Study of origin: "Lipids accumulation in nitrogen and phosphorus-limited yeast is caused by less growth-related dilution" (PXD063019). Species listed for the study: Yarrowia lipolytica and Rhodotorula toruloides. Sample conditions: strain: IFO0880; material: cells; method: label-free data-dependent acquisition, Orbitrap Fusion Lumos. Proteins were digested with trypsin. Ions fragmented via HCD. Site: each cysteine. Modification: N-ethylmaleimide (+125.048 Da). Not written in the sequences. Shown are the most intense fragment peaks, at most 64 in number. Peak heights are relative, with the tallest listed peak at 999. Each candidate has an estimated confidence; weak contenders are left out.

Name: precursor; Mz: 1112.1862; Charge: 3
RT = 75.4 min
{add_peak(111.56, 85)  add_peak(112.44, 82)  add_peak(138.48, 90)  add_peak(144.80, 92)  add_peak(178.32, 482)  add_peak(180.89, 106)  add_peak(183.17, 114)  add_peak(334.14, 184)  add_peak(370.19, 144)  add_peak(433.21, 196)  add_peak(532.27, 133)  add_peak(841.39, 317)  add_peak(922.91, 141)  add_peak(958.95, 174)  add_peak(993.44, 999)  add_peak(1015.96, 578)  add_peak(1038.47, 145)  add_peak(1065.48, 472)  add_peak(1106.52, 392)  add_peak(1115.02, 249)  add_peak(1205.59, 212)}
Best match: DAFVVYQGHHGDVGAQYADVVLPGCAYTEK (90%)
Elemental formula: C150H216N38O47S; Theoretical neutral mass: 3333.5401 Da; Intensity explained: 72%; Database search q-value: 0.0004; Observed mass: 3333.537 Da; Residues the ladder does not order: D1-F3, Y6-Q16, A18-D19, P23-K30
Ions assigned:
{add_peak(111.56, 85)(unknown)  add_peak(112.44, 82)(unknown)  add_peak(138.48, 90)(unknown)  add_peak(144.80, 92)(unknown)  add_peak(178.32, 482)(unknown)  add_peak(180.89, 106)(unknown)  add_peak(183.17, 114)(unknown)  add_peak(334.14, 184)(b3)  add_peak(370.19, 144)(unknown)  add_peak(433.21, 196)(b4)  add_peak(532.27, 133)(b5)  add_peak(841.39, 317)(b16^2)  add_peak(922.91, 141)(b17^2)  add_peak(958.95, 174)(unknown)  add_peak(993.44, 999)(y8)  add_peak(1015.96, 578)(b19^2)  add_peak(1038.47, 145)(unknown)  add_peak(1065.48, 472)(b20^2)  add_peak(1106.52, 392)(y9)  add_peak(1115.02, 249)(b21^2)  add_peak(1205.59, 212)(y10)}